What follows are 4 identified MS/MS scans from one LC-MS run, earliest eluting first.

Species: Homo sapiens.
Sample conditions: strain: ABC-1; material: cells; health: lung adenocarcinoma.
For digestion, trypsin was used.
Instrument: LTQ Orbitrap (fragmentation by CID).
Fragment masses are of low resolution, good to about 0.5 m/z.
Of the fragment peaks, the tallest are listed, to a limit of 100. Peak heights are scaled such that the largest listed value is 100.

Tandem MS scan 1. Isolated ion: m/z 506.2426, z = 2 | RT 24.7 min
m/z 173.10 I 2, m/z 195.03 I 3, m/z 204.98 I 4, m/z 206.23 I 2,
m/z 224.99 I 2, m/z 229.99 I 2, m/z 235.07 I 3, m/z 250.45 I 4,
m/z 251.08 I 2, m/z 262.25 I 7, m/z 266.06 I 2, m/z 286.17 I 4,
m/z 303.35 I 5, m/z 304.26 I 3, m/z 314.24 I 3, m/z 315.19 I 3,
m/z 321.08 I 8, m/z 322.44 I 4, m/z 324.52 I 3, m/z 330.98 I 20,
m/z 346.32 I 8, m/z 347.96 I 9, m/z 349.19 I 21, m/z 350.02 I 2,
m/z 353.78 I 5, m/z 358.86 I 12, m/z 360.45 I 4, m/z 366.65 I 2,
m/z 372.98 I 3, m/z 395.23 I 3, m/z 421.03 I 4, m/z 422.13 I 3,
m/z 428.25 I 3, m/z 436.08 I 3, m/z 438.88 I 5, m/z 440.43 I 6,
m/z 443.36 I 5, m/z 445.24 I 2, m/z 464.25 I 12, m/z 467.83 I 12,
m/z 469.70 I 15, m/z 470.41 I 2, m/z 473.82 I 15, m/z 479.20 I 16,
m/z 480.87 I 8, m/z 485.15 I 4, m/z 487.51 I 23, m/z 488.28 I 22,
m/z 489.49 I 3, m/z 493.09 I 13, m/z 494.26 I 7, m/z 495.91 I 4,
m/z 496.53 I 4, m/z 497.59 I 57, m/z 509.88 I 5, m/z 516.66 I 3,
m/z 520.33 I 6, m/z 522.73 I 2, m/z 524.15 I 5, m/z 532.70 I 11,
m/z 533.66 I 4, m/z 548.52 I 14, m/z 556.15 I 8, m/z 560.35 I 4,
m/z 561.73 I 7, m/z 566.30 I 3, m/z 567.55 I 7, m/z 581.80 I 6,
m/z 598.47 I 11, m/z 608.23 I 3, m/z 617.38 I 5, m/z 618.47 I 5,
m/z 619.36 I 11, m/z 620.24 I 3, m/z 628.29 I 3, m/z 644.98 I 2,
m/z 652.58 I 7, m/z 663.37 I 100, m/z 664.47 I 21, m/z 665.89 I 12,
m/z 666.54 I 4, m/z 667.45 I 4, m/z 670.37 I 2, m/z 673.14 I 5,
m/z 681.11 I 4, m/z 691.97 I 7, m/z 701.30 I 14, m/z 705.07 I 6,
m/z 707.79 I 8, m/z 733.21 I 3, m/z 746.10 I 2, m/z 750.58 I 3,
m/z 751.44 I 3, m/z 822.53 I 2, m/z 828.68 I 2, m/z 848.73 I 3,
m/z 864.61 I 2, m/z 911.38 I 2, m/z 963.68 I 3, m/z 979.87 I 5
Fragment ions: a4 = 321.08, b4 or y3 = 349.19, precursor-H2O++ = 497.59, y7 = 663.37, y7 13C = 664.47
Leading candidate: SSSSLGSGSSR
Certainty: 0.90
Molecular formula: C37H66N14O19 | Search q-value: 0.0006

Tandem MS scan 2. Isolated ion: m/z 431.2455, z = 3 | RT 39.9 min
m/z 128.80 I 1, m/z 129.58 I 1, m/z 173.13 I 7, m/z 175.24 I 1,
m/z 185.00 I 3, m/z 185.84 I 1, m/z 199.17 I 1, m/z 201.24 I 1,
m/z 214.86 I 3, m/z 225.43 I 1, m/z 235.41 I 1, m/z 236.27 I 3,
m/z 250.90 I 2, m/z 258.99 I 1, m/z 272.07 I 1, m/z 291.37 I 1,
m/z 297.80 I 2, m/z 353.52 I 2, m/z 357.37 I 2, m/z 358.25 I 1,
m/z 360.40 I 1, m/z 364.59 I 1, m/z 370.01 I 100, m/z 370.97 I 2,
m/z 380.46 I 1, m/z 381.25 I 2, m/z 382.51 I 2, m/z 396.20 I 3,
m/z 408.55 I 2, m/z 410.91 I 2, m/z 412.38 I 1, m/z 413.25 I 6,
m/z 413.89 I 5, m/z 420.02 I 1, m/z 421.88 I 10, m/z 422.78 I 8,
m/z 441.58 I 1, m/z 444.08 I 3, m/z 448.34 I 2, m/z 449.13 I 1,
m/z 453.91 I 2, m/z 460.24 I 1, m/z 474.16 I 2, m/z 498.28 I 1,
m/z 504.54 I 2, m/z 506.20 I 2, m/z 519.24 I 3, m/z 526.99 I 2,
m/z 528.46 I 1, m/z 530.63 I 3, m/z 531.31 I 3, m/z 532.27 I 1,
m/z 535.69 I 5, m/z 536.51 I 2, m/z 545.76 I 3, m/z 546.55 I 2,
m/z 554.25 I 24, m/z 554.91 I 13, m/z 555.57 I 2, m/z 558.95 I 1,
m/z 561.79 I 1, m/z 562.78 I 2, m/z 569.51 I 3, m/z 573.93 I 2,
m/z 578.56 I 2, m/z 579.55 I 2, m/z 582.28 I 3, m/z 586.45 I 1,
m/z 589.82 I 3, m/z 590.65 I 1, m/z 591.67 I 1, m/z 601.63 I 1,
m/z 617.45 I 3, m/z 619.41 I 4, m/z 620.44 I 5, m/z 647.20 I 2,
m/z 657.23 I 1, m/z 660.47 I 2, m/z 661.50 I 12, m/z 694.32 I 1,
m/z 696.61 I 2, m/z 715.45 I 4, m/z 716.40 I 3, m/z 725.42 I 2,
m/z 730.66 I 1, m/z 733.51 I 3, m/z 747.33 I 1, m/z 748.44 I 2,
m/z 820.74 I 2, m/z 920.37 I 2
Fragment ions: y8++ = 410.91, y11++ = 582.28
Leading candidate: QKKSAFGSSVPR
Certainty: 0.90
Molecular formula: C56H94N18O17 | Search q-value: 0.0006

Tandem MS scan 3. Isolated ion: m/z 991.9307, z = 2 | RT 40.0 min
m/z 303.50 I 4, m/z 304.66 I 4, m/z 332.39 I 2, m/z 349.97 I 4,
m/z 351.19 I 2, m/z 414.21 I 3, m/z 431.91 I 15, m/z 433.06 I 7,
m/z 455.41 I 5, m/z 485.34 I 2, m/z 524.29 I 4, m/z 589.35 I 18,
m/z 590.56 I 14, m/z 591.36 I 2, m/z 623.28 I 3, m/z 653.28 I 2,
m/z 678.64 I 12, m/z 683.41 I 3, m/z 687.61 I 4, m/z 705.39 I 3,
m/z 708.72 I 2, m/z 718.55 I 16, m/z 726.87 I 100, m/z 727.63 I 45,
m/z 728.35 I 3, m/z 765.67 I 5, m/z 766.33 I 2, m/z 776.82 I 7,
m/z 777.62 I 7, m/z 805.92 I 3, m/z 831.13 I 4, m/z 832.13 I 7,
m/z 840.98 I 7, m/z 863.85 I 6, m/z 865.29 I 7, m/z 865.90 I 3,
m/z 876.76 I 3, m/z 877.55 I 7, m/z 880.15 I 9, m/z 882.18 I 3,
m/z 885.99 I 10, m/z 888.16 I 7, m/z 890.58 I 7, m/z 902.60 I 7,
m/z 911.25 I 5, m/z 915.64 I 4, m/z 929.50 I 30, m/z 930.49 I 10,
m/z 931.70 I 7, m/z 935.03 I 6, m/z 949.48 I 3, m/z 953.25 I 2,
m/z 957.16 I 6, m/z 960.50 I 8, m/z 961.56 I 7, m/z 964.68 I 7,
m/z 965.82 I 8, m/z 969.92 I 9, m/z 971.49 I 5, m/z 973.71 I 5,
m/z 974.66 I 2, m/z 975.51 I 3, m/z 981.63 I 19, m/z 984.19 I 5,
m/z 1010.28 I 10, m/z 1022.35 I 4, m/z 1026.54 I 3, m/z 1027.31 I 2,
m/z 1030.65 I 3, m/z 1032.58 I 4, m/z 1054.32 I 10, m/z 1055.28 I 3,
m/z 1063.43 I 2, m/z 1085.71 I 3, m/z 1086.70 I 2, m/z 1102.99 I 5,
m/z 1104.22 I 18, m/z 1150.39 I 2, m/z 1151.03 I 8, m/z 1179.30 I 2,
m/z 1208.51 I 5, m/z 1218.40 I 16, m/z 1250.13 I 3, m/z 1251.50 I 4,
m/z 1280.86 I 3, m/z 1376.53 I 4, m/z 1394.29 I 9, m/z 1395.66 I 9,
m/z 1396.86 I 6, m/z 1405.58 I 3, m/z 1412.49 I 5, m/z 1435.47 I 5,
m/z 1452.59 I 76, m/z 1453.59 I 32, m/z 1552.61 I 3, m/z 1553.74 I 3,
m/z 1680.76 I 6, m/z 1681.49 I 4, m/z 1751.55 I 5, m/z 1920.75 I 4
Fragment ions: b3 = 431.91, y6 = 589.35, y13++ = 678.64, y14++ = 726.87, b7 = 880.15, y10-H2O = 911.25, y10 = 929.50, y10 13C = 930.49, b8 = 1054.32, b8 13C = 1055.28, b10 = 1208.51, y12 = 1218.40, b12-H2O = 1376.53, b12 = 1394.29, y14-NH3 = 1435.47, y14 = 1452.59, y14 13C = 1453.59, b14 = 1552.61, b14 13C = 1553.74, b16 = 1751.55
Leading candidate: [+42.0106]-MEEVPHDC[+71.0371]PGADSAQAGR
Certainty: 0.90

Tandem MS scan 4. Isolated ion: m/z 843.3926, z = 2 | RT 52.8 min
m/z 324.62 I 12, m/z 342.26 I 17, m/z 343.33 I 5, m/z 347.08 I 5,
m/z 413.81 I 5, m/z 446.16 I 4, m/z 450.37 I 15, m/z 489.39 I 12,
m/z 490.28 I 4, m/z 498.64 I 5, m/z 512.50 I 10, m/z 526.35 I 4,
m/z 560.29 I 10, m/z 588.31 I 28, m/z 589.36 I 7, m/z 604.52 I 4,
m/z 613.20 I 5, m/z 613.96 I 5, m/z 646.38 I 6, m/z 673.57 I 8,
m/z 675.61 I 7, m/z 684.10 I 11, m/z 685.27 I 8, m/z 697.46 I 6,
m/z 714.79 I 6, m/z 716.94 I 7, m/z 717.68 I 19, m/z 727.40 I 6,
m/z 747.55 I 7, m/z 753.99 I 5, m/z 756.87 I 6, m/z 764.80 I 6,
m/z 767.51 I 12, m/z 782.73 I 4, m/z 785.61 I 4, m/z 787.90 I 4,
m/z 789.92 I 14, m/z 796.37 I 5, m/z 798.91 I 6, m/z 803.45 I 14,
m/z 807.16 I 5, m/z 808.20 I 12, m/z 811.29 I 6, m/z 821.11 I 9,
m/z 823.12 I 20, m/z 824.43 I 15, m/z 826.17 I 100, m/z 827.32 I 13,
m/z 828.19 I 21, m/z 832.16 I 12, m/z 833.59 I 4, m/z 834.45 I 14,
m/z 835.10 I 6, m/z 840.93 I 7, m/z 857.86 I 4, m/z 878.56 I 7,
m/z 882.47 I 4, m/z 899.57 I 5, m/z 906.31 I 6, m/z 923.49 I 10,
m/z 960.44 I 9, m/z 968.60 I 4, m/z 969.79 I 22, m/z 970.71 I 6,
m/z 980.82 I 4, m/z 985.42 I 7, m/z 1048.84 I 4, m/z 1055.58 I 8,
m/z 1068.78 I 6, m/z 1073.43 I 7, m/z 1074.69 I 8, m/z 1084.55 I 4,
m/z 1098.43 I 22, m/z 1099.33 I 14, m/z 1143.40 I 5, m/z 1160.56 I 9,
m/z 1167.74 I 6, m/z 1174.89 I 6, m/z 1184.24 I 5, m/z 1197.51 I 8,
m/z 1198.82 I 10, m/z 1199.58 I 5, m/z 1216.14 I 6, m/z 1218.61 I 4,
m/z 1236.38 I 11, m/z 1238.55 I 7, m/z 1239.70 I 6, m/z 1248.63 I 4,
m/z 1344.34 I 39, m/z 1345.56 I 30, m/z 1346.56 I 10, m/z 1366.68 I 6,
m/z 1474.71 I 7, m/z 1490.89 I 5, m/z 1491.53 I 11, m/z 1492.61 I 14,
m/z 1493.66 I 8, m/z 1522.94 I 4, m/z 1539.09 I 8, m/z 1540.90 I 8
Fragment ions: b3 = 342.26, y3 = 450.37, b4 = 489.39, b4 13C = 490.28, a5 = 560.29, b5 = 588.31, b5 13C = 589.36, y4 = 613.20, b7 = 832.16, precursor-H2O++ = 834.45, b8 = 960.44, b9-H2O = 1055.58, b9 = 1073.43, y8 = 1098.43, y8 13C = 1099.33, y9 = 1197.51, b10-H2O = 1218.61, b10 = 1236.38, y10 = 1344.34, y11-NH3 = 1474.71, y11 = 1491.53
Leading candidate: GHFFVEDQIYC[+71.0371]EK
Certainty: 0.90